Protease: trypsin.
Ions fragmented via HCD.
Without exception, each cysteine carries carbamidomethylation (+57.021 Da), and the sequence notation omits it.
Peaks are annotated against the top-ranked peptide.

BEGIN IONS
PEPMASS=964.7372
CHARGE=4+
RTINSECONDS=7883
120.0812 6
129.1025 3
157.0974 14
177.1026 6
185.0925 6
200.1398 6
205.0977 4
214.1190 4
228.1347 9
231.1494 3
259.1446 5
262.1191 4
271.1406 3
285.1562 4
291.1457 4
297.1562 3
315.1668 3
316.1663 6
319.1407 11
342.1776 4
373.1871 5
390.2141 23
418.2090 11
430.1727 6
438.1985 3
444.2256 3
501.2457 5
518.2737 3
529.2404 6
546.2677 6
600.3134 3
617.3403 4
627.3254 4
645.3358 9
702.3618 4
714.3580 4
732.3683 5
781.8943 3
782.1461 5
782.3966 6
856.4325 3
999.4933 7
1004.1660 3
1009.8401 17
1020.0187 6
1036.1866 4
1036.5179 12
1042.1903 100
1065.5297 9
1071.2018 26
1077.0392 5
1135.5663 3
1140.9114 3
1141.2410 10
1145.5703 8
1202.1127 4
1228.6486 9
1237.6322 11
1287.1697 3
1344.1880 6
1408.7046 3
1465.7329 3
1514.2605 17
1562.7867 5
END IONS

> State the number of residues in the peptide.
Its length is 33 residues.

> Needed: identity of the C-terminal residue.
Lysine [K].

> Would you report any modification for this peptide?
Nope.

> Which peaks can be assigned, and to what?
mz,ion
1020.0187,y_15++
1077.0392,y_16++ +N
1145.5703,y_17++ +H
1202.1127,y_18++ +I
1237.6322,y_19++ +A
1287.1697,y_20++ +V
1465.7329,y_23++ +NEN
1514.2605,y_24++ +P
1009.8401,y_24+++
1562.7867,y_25++ +P
1042.1903,y_25+++
1071.2018,y_26+++ +S
205.0977,b_2 +GF
262.1191,b_3 +G
319.1407,b_4 +G
418.2090,b_5 +V
546.2677,b_6 +Q
645.3358,b_7 +V
732.3683,b_8 +S
129.1025,y_1-H2O
529.2404,b_6-NH3
627.3254,b_7-H2O
714.3580,b_8-H2O
177.1026,a_2
291.1457,a_4
390.2141,a_5
518.2737,a_6
617.3403,a_7
157.0974,int(GV)
185.0925,int(SP)
200.1398,int(VQ-CO)
214.1190,int(NV)
228.1347,int(VQ)
285.1562,int(GVQ)
297.1562,int(QVS-H2O)
315.1668,int(QVS)
342.1776,int(GGVQ)
438.1985,int(PPNE)
120.0812,imm F

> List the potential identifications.
GFGGVQVSPPNENVAIHNPFRPWWERYQPVSYK
P(correct): 99%

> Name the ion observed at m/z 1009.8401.
Assignment for m/z 1009.8401: y_24+++, i.e. the last 24 residues (PNENVAIHNPFRPWWERYQPVSYK), charge 3+.